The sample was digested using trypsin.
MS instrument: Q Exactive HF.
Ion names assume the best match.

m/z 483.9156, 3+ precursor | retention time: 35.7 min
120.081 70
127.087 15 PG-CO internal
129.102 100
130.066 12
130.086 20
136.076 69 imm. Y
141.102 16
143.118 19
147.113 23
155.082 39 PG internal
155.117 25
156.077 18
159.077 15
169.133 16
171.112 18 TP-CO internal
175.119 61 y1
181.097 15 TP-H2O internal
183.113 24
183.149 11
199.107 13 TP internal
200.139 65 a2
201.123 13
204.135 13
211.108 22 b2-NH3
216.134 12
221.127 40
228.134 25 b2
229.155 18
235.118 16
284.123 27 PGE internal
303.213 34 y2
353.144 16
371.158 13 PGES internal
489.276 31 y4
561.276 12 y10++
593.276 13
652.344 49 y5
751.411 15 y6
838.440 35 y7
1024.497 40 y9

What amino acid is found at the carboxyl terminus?
Residue: arginine (R).

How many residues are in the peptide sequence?
The peptide has 13 residues.

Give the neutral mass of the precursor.
1448.725 Da, i.e. (m/z − 1.00728) × 3.

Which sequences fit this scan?
NLTPGESVYGEKR - near certain, 99%